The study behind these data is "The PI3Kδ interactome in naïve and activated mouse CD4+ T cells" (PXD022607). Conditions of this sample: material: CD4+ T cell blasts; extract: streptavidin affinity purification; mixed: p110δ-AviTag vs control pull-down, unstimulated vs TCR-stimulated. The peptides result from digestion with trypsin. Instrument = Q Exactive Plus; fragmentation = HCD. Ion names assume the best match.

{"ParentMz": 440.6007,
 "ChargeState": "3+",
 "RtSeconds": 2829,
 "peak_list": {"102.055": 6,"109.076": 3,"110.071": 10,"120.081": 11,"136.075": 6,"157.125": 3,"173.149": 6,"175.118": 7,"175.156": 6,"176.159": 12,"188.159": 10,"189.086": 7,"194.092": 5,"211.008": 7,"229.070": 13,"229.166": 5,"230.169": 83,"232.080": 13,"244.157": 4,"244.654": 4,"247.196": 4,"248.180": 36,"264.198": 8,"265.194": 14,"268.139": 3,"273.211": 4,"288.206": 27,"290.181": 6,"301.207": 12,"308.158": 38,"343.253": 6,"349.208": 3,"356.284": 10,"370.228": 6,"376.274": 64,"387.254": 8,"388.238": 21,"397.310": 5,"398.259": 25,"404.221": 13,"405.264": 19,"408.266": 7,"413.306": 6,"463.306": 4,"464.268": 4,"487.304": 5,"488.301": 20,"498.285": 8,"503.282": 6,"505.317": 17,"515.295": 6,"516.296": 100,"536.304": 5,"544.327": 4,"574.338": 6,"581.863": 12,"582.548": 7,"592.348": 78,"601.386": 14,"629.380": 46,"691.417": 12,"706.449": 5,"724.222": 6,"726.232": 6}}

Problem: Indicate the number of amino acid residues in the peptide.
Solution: 8 amino acid residues.

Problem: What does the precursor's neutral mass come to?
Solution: Result 1318.780 Da; calc: (m/z − 1.00728) × 3.

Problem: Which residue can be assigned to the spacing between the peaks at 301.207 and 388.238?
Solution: Difference 87.031, in line with serine (S) (residue mass 87.032).

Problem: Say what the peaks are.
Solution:
  102.055 immonium E
  230.169 intact tag
  244.157 y2-H2O 2+
  273.211 a1
  301.207 b1
  370.228 b2-H2O
  376.274 y1
  388.238 b2
  487.304 y2-H2O
  488.301 a3
  498.285 b3-H2O
  505.317 y2
  516.296 b3
  574.338 y3-H2O
  592.348 y3
  601.386 a4
  629.380 b4
  691.417 y4

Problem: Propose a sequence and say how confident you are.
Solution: (+229.16)-ASQLVSEK(+229.16)
Conf.: firm, 99%